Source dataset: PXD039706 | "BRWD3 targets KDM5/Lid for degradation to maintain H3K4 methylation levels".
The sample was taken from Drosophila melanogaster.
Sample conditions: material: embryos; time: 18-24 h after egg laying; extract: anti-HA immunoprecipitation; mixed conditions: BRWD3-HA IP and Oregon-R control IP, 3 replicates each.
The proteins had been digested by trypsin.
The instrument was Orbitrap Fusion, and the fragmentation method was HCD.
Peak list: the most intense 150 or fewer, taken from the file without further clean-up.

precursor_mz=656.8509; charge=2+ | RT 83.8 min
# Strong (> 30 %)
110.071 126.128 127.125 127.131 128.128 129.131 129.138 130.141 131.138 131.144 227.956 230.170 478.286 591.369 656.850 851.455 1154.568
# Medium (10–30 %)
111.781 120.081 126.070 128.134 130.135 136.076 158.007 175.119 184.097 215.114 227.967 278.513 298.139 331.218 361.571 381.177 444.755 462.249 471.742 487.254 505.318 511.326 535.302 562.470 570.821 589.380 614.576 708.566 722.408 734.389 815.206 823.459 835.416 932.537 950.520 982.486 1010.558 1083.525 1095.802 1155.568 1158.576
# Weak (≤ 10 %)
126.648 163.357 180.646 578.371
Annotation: 120.08 (imm(F)) | 126.13 (tag reporter) | 127.13 (tag reporter) | 127.13 (tag reporter) | 128.13 (tag reporter) | 128.13 (tag reporter) | 129.13 (tag reporter) | 129.14 (tag reporter) | 130.14 (tag reporter) | 130.14 (tag reporter) | 131.14 (tag reporter) | 131.14 (tag reporter) | 175.12 (y1) | 215.11 (y2-17) | 230.17 (cleaved tag) | 331.22 (b1) | 462.25 (y4) | 478.29 (b2) | 591.37 (b3) | 656.85 (prec(2+)) | 722.41 (b4) | 823.46 (a5) | 835.42 (y7) | 851.46 (b5) | 950.52 (b6) | 982.49 (y8)
Putative peptide: (+229.16)-TFIMEVMGR (0.99)
PTMs: a TMT 6/10/11-plex tag on the N-terminus; Molecular formula: C55[13C]4H98N13[15N]O15S2; Intensity explained: 62%; Bonds covered: 7 of 8; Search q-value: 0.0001